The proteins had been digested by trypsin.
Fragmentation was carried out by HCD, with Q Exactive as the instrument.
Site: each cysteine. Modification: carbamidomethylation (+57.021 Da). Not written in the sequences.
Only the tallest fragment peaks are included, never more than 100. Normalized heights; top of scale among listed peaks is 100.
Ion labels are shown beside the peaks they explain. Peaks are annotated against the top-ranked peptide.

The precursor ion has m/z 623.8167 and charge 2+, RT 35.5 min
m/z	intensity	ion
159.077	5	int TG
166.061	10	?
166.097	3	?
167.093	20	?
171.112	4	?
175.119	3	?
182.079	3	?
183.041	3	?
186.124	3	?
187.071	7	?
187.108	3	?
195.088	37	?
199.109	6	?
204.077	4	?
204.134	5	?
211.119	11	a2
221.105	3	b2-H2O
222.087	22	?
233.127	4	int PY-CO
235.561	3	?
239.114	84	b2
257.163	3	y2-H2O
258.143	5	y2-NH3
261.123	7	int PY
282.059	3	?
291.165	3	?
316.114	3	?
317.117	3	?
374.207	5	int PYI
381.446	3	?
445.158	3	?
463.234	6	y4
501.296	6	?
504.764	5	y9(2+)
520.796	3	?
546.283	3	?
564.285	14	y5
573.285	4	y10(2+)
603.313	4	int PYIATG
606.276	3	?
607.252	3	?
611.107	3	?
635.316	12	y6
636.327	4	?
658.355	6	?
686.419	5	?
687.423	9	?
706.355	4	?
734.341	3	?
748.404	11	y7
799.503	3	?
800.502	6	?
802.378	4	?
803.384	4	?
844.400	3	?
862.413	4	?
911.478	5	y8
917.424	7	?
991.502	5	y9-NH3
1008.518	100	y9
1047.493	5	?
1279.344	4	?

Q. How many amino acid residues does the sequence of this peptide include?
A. It contains 11 residues.

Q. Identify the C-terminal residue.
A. It is lysine (K).

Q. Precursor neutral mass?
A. Subtract 1.00728 from the m/z and multiply the result by 2: 1245.619 Da.

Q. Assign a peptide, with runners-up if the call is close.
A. THPYIATGMQK
Est. probability: 99%

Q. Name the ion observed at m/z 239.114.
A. The m/z 239.114 peak is b2, meaning the first 2 residues (TH), charge 1+.

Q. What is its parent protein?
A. Diaminopimelate decarboxylase (lysA, O67262), residues 163 to 173.

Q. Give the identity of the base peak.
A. m/z 1008.518 is y9: the last 9 residues (PYIATGMQK), charge 1+.